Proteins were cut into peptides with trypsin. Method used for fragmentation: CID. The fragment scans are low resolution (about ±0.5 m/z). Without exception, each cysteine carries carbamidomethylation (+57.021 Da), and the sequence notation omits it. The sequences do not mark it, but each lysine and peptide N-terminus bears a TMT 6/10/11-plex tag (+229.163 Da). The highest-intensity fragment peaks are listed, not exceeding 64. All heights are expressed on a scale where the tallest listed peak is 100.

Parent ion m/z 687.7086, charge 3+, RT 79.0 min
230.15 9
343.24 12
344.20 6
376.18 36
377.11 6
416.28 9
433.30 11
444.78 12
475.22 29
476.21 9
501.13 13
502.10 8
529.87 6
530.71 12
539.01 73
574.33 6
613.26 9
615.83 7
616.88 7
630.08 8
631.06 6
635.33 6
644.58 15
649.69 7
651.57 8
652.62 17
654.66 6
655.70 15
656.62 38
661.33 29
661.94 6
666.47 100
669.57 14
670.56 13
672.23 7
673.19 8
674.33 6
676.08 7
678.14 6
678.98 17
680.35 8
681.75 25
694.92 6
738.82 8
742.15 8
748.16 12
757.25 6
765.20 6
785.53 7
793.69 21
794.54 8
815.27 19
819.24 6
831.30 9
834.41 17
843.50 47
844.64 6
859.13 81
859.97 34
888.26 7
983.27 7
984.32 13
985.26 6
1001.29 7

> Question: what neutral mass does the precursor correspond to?
2060.104 Da, where the mass equals 3 times (m/z − 1.00728).

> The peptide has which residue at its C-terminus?
Lysine, K.

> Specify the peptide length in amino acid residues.
Residue count: 15.

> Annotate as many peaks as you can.
y1 +K = 376.18 | y2 +V = 475.22 | y3 +V = 574.33 | y5 +PC = 831.30 | y5^2+ = 416.28 | y8^2+ +GDG = 530.71 | b5 = 757.25 | b8^2+ +MIG = 529.87 | b10^2+ +DG = 615.83 | b14^2+ = 843.50 | b14-18^2+ = 834.41 | y6^2+ or b6^2+ = 444.78 | parent-18^3+ = 681.75 | y1 isotope = 377.11 | y2 isotope = 476.21

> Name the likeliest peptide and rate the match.
EEVVAMIGDGPCVVK
Confidence in the match: 99%

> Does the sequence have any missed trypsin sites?
Count: 0.